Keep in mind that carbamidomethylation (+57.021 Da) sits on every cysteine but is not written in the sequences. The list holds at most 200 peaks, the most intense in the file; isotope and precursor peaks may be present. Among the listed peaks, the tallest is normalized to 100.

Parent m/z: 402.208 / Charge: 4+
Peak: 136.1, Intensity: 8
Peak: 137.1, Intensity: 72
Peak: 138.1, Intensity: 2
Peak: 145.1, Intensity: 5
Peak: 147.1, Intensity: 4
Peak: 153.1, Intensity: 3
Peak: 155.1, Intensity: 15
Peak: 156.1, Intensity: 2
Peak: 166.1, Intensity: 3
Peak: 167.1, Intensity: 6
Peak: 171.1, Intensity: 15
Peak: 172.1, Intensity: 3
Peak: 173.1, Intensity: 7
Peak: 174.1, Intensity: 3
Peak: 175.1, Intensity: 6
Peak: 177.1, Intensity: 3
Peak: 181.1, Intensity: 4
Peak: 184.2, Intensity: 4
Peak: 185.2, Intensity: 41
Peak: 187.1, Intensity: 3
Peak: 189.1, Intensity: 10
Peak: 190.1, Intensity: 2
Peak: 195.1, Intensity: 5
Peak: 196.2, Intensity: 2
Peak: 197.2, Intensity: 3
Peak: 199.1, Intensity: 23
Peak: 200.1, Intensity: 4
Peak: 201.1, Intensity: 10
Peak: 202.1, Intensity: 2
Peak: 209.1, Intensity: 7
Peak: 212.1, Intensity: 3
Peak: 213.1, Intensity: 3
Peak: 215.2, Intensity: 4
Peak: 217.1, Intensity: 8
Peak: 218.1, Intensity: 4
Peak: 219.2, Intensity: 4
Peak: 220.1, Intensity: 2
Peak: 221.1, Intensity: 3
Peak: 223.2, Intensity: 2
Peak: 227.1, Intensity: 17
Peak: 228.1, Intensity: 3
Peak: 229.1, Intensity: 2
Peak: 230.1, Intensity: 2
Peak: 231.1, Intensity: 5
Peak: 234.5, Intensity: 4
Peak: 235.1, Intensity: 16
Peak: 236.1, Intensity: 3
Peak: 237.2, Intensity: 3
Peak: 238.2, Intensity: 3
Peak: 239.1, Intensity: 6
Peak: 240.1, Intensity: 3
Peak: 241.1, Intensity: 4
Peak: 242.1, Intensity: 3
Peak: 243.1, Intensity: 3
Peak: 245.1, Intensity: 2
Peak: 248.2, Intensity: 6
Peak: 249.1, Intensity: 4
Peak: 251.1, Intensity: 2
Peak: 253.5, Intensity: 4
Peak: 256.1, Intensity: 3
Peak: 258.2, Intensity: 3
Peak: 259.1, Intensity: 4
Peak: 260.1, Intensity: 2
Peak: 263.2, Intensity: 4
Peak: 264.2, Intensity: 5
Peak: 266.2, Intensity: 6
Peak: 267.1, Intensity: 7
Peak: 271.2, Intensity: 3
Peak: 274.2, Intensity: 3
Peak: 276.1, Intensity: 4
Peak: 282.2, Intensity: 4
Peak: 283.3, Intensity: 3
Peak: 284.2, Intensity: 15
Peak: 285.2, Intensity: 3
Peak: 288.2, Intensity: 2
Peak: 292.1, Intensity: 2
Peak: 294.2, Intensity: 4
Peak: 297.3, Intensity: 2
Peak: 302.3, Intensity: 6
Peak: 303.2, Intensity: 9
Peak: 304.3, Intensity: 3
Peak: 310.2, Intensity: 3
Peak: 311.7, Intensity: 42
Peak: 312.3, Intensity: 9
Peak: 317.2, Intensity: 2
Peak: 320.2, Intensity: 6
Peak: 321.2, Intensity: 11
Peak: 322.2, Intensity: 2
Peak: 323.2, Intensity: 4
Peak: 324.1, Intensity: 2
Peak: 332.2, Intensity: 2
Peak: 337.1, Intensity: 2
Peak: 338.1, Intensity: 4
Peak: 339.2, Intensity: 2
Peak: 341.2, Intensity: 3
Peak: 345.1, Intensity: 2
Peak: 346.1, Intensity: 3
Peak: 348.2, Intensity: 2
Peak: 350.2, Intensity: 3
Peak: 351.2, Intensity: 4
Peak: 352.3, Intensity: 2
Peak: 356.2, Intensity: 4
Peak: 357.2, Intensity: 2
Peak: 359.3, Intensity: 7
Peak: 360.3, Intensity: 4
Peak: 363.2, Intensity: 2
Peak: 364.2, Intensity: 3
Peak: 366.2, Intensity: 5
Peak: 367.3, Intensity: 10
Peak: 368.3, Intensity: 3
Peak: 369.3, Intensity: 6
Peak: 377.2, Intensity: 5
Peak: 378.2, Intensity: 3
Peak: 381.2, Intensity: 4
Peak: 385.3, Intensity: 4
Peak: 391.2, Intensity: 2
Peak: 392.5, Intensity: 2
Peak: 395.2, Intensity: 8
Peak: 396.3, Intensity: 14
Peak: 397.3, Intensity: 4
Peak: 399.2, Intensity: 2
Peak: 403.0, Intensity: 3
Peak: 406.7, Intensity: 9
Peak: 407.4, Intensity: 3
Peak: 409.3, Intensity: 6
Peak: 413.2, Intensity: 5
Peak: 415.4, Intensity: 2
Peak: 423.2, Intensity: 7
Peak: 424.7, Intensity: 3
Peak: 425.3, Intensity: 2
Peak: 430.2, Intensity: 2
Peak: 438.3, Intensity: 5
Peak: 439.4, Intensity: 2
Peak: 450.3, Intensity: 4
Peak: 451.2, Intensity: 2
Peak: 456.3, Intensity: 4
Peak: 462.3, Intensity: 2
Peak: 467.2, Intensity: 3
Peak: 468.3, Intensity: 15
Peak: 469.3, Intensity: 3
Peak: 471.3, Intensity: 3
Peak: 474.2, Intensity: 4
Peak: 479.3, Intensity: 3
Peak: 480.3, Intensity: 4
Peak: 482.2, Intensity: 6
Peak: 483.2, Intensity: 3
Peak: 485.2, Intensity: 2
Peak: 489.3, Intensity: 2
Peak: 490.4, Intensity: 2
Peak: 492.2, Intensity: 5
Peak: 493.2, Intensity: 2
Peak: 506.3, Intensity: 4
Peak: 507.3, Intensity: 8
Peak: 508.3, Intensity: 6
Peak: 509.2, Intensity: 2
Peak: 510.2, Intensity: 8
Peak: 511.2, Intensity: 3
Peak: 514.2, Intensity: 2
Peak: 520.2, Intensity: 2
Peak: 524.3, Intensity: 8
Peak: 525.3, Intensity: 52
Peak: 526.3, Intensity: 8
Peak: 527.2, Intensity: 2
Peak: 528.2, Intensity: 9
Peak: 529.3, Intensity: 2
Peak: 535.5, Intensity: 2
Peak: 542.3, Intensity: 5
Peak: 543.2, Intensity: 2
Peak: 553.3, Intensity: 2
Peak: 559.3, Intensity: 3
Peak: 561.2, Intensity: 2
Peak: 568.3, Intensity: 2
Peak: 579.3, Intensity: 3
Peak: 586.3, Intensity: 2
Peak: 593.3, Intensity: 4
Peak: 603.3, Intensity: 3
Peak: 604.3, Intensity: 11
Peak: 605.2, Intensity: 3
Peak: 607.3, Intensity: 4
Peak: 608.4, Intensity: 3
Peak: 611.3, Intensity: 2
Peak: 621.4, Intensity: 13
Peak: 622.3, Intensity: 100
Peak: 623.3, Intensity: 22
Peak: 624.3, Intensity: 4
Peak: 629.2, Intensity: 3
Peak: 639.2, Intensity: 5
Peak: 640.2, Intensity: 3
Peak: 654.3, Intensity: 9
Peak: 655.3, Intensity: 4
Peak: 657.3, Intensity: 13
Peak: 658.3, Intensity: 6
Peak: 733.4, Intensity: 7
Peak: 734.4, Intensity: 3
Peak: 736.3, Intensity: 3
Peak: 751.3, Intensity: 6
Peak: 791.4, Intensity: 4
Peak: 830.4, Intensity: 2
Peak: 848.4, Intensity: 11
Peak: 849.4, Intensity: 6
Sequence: TDFK[Label:13C(6)15N(2)]EEPEPGFK[Label:13C(6)15N(2)]R[Label:13C(6)15N(4)] (99%)
Mods: a heavy SILAC label on K4, a heavy SILAC label on K12 and a heavy SILAC label on R13
Chemical formula: C53[13C]18H106N10[15N]8O23
Monoisotopic mass: 1604.8045 Da
Share of listed intensity explained: 32%
Cleavages seen: 7 of 12
Precursor neutral mass: 1604.803 Da
Residues the ladder does not order: T1-D2, F3-E6, P7-E8
Peak assignments:
y1: 185.2
a2: 189.1
b2-H2O: 199.1
b2: 217.1
y2-H2O: 303.2
y5++: 311.7
y2: 321.2
y6-H2O++: 367.3
y3: 468.3
y3 isotope: 469.3
y4: 525.3
y4 isotope: 526.3
y5-H2O: 604.3
y5-H2O isotope: 605.2
b5-H2O: 611.3
y5: 622.3
y5 isotope: 623.3
y7: 848.4
y7 isotope: 849.4

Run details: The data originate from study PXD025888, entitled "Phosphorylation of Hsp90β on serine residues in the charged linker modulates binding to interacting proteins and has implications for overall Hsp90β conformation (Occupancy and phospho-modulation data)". Taxon: Homo sapiens. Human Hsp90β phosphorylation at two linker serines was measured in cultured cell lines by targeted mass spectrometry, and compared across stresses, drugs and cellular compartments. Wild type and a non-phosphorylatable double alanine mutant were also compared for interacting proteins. Spectra from Orbitrap Fusion. Fragment m/z values are accurate only to about 0.5.